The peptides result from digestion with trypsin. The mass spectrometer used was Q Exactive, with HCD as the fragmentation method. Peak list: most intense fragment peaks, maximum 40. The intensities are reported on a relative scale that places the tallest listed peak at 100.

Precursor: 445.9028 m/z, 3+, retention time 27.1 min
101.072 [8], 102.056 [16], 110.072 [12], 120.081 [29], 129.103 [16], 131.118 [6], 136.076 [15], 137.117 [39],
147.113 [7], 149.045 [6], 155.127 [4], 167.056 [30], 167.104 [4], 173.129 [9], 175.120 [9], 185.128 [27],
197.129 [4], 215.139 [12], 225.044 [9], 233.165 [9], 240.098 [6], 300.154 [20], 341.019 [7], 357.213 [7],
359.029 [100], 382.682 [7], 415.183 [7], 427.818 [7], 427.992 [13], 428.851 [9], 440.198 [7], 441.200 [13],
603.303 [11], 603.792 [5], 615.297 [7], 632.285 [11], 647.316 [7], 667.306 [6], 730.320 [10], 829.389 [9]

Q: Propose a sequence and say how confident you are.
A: {"IQEK[Label:13C(6)15N(2)]VDSIDDR[Label:13C(6)15N(4)]": "99%"}

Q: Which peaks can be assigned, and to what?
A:
- y1+, 185.128
- y2+, 300.154
- imm(E), 102.056
- y10-NH3++, 603.303
- y6+, 730.320
- y7+, 829.389
- imm(Q), 101.072
- y5+, 615.297
- y3+, 415.183